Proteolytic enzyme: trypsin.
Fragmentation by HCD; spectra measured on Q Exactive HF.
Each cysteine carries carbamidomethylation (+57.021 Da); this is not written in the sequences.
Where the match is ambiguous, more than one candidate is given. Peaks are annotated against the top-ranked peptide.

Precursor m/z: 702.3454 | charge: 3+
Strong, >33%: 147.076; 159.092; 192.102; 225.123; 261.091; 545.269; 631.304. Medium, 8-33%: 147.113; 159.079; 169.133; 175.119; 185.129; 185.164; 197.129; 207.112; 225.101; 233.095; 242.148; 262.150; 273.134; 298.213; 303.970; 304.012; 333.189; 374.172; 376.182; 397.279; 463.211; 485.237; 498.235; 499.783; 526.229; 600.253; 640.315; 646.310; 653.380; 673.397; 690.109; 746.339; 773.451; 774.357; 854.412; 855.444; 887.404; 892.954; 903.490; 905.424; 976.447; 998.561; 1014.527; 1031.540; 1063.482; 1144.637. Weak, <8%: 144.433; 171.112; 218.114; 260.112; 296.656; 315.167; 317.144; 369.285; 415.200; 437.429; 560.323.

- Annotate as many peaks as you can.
  175.12 is y1 +R; 262.15 is y2 +S; 545.27 is y5 +PAD; 273.13 is y5++; 646.31 is y6 +T; 905.42 is y8 +MQ; 976.45 is y9 +A; 1063.48 is y10 +S; 185.13 is b2 +LA; 298.21 is b3 +L; 397.28 is b4 +V; 887.40 is y8-H2O; 854.41 is b9-H2O; 369.29 is a4

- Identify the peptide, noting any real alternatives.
  LALVSDADSVASAMQTPADSR (high)
Another precursor seems to contribute: MELQETIQVWK [z=2] - 147.11 is y1; 261.09 is b2; 333.19 is y2; 374.17 is b3; 673.40 is y5; 903.49 is y7; 1144.64 is y9